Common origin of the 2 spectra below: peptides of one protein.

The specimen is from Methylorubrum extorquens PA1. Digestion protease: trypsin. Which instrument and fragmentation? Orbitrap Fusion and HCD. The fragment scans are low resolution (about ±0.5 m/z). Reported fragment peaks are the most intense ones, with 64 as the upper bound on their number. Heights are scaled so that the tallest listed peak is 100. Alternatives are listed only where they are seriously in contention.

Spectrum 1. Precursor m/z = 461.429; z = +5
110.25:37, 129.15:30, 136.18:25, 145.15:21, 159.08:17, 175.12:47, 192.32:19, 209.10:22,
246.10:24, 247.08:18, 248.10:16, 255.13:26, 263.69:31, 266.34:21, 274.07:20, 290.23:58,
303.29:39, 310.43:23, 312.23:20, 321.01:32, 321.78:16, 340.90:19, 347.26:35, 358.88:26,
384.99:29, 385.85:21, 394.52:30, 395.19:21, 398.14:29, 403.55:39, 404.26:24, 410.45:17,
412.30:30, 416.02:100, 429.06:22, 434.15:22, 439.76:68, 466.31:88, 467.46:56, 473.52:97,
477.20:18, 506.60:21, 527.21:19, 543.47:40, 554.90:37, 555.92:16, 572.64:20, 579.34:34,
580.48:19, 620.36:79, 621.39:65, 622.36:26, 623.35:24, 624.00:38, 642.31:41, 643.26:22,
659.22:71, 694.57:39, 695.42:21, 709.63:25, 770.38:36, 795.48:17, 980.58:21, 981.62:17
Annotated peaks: 416.02 y10³⁺ | 473.52 y12³⁺ | 466.31 y3 | 659.22 b5 | 439.76 y11³⁺ | 290.23 y4²⁺ | 175.12 y1 | 303.29 y2 | 694.57 y5 | 110.25 immonium H | 554.90 y9²⁺ | 579.34 y4 | 136.18 immonium Y | 709.63 y12²⁺ | 429.06 b3 | 980.58 y8 | 506.60 y13³⁺ | 695.42 y5+i | 274.07 b2-H2O | 527.21 b4-NH3 | 795.48 y6
Putative IDs:
- QYHDDQVTAHKNATDLYKR	near certain, 99%

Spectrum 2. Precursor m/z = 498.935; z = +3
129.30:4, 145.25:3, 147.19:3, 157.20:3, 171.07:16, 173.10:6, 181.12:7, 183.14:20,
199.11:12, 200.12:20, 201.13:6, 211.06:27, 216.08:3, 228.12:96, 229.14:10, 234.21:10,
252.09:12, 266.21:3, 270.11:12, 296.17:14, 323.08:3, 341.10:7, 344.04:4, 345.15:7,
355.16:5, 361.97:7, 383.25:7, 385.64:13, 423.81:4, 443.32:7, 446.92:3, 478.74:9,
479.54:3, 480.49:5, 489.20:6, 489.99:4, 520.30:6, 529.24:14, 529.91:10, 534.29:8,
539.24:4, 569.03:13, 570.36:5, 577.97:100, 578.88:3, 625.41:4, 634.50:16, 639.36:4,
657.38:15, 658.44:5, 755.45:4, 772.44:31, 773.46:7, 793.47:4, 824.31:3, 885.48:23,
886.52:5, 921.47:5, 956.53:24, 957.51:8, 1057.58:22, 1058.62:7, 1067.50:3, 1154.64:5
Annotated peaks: 577.97 y11²⁺ | 228.12 b2 | 772.44 y7 | 211.06 b2-NH3 | 956.53 y9 | 885.48 y8 | 1057.58 y10 | 200.12 a2 | 634.50 y12²⁺ | 657.38 y6 | 296.17 y8³⁺ | 529.24 y10²⁺ | 385.64 y11³⁺ | 569.03 y11-H2O²⁺ | 234.21 y2 | 478.74 y9²⁺ | 957.51 y9+i | 1058.62 y10+i | 443.32 y8²⁺ | 773.46 y7+i | 570.36 y5 | 1154.64 y11 | 886.52 y8+i | 658.44 y6+i | 539.24 b5 | 625.41 y12-H2O²⁺ | 639.36 y6-H2O | 216.08 y2-H2O | 147.19 y1
Putative IDs:
- LNLPTALDSAHQSK	near certain, 99%

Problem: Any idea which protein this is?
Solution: DUF305 domain-containing protein (BK022_13360, A0A1S1P4R1).

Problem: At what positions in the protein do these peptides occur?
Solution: LNLPTALDSAHQSK (100-113), QYHDDQVTAHKNATDLYKR (128-146).

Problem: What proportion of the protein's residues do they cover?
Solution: 33 of the 181 residues, or 18%.